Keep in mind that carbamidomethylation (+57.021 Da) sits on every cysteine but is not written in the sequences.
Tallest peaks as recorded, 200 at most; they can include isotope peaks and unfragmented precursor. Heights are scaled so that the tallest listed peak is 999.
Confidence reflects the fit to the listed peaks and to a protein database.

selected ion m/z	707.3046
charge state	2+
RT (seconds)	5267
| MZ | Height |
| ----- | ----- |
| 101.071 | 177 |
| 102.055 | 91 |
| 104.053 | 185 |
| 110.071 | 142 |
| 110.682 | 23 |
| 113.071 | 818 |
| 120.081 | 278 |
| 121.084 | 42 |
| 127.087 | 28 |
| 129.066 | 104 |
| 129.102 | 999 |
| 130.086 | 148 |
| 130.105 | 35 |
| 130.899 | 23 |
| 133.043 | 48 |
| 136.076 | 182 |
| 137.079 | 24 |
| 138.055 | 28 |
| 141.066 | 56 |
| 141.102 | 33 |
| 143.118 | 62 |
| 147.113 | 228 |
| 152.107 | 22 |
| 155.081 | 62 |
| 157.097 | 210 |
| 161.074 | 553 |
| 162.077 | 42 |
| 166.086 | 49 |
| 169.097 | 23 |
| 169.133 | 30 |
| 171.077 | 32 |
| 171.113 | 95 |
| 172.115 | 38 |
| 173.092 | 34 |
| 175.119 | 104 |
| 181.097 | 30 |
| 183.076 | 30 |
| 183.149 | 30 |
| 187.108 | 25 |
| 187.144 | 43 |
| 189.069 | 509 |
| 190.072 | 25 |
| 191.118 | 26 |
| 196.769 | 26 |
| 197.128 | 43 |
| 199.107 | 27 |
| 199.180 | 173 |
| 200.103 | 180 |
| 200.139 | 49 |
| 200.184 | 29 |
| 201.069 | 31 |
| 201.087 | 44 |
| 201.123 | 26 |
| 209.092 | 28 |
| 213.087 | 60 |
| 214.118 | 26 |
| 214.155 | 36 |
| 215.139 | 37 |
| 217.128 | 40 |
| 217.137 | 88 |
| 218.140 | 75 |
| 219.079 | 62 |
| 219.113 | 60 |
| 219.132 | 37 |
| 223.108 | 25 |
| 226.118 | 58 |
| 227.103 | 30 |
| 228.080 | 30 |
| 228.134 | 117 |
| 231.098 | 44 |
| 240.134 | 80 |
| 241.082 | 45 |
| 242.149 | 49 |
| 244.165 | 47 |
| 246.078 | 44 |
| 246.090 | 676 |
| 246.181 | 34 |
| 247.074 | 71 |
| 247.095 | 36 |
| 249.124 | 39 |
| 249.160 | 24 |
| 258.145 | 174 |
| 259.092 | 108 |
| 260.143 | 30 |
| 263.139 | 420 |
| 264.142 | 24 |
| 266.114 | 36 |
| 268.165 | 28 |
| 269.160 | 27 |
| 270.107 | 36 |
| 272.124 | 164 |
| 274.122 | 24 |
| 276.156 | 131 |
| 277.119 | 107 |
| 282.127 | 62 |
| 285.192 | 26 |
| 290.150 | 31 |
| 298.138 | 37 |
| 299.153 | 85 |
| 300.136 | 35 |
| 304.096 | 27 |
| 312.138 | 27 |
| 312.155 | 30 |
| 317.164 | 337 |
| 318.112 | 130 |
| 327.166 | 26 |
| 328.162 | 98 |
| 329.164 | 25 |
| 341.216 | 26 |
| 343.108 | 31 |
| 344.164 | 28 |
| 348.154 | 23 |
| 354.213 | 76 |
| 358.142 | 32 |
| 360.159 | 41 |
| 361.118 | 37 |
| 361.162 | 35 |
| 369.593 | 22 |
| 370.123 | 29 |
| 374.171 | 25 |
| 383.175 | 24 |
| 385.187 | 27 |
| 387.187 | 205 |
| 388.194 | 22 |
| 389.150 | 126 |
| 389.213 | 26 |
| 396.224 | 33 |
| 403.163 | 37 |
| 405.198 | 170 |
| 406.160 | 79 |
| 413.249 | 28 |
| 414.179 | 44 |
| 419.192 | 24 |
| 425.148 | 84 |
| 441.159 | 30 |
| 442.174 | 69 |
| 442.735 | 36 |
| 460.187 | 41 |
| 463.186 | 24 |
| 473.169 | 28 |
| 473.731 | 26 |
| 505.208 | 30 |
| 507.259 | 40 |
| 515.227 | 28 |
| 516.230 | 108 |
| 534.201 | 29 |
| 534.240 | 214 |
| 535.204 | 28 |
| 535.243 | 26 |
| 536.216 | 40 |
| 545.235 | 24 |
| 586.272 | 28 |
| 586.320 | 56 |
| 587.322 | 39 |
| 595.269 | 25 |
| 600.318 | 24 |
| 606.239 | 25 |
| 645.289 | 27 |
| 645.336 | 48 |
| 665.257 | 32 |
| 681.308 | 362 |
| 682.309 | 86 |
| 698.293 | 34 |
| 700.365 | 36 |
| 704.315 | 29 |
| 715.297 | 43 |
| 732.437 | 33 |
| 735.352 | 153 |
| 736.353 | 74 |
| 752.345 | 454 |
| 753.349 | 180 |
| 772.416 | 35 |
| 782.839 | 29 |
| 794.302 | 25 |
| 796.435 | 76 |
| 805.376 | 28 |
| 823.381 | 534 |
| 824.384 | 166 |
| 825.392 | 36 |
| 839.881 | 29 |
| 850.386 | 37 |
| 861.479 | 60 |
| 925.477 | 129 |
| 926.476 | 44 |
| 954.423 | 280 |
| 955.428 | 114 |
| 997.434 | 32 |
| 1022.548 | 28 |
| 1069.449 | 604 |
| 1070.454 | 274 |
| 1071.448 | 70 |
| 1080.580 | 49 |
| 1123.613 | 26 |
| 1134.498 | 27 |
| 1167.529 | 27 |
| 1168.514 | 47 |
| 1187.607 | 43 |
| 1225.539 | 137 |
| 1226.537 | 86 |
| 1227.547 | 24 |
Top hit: GMGVDMAAFEEEK
How sure: firm
Mods: none | Theoretical neutral mass: 1412.5952 Da | Matched intensity: 57% | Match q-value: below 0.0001 | Protein match: Alanine--tRNA ligase (AARS, A0A8C4ETP0) | Species: Dicentrarchus labrax
Peak labels:
y1+ 147.113
y2+ 276.156
y3+ 405.198
y4+ 534.240
y5+ 681.308
y6+ 752.345
y7+ 823.381
y8+ 954.423
y9+ 1069.449
y10+ 1168.514
y11+ 1225.539
b2+ 189.069
b3+ 246.090
b5+ 460.187
y1-H2O+ 129.102
y1-NH3+ 130.086
y2-H2O+ 258.145
y3-H2O+ 387.187
y4-H2O+ 516.230
y7-H2O+ 805.376
b3-H2O+ 228.080
b5-H2O+ 442.174
b8-H2O+ 715.297
a2+ 161.074
prec-H2O++ 698.293
int(GV) 157.097
int(AF-CO) 191.118
int(DM-CO) 219.079
int(AF) 219.113
int(EE-CO) 231.098
int(EE-H2O) 241.082
int(DM) 247.074
int(FE-CO) 249.124
int(EE) 259.092
int(GVD) 272.124
int(MAA) 274.122
int(FE) 277.119
int(AAF) 290.150
int(DMA) 318.112
int(AFE) 348.154
int(DMAA) 389.150
int(MGVD) 403.163
int(FEE) 406.160
int(AAFE) 419.192
int(FEEE) 535.204
imm E 102.055
imm M 104.053
imm F 120.081
imm F M+1 121.084
y1-H2O+ M+1 130.105
a2+ M+1 162.077
b2+ M+1 190.072
b3+ M+1 247.095
y3-H2O+ M+1 388.194
y4+ M+1 535.243
y5+ M+1 682.309
y6+ M+1 753.349
y7+ M+1 824.384
y7+ M+2 825.392
y8+ M+1 955.428
y9+ M+1 1070.454
y9+ M+2 1071.448
y11+ M+1 1226.537
y11+ M+2 1227.547

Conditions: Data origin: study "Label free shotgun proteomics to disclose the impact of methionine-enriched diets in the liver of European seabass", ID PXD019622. Taxon: Dicentrarchus labrax. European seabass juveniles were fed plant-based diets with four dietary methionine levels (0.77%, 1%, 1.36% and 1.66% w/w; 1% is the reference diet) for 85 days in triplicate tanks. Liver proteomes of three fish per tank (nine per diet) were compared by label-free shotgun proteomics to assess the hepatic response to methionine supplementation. Sample details: material: liver; time: 85 days of feeding. The digest was prepared with trypsin. These spectra were measured on Q Exactive.